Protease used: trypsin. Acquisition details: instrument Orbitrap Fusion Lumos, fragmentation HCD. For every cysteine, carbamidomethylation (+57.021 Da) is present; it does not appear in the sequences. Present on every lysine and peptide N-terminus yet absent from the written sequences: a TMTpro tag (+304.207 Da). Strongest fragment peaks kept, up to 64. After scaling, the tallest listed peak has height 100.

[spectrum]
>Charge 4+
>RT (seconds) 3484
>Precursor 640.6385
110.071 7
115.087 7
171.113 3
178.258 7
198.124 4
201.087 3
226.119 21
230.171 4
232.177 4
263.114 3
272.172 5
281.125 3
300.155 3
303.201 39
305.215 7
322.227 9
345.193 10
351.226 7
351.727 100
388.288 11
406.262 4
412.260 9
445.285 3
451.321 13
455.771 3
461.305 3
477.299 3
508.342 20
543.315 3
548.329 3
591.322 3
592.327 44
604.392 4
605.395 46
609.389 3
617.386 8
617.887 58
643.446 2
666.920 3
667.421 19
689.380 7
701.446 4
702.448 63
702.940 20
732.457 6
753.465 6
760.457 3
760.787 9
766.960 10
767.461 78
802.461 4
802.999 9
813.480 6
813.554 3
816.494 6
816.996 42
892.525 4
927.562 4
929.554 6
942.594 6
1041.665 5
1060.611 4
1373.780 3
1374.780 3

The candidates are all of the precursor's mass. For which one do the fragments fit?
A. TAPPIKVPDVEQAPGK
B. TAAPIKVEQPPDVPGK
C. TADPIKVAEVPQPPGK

Answer C: TADPIKVAEVPQPPGK. Totals of matched b and y ions: 6 for A, 7 for B and 18 for C.

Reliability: 0.99
Marked peaks: 171.113 [internal VA], 198.124 [internal PQ-CO], 201.087 [internal AE], 226.119 [internal PQ], 300.155 [internal VAE], 303.201 [y3++], 305.215 [tag ion], 351.727 [y4++], 406.262 [b1], 451.321 [y1], 455.771 [y6-NH3++], 477.299 [b2], 508.342 [y2], 592.327 [b3], 605.395 [y3], 617.887 [b6++], 643.446 [internal PIK], 667.421 [b7++], 689.380 [b4], 702.448 [y4], 702.940 [b8++], 732.457 [internal KVAE], 767.461 [b9++], 802.461 [b5], 813.480 [y5-NH3], 813.554 [internal PIKVA], 816.996 [b10++], 927.562 [y6], 929.554 [b12++], 942.594 [internal PIKVAE]